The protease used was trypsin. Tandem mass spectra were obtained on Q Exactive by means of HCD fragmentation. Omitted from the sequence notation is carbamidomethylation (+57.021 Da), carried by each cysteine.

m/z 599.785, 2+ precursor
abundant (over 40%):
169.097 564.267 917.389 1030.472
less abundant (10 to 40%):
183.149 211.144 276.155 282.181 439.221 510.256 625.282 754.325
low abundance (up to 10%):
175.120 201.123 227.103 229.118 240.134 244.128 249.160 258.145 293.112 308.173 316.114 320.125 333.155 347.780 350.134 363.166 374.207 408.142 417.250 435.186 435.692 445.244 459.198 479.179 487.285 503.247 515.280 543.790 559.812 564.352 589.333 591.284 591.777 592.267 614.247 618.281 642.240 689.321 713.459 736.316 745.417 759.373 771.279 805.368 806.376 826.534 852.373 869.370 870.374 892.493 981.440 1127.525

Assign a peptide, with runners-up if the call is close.
1. APLYEDAYEK [high]

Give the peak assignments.
917.389  y7
1030.472  y8
564.267  y9^2
169.097  b2
183.149  int(PL-CO)
754.325  y6
211.144  int(PL)
510.256  y4
625.282  y5
282.181  b3
439.221  y3
276.155  y2
479.179  int(YEDA)
293.112  int(YE)
1127.525  y9
258.145  y2-H2O
374.207  int(PLY)
417.250  a4
408.142  int(YED)
689.321  b6
445.244  b4
618.281  int(PLYED)
736.316  y6-H2O
503.247  int(PLYE)
459.198  y7^2
316.114  int(EDA)
350.134  int(DAY)

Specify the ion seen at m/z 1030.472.
m/z 1030.472 is assigned as y8, that is, the last 8 residues (LYEDAYEK), charge 1+.

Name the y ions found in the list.
y2, y3, y4, y5, y6, y7, y8 and y9.

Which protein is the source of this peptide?
Enolase-phosphatase E1 (mtnC, O67786), residues 100 to 109.

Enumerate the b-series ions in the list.
b2, b3, b4 and b6.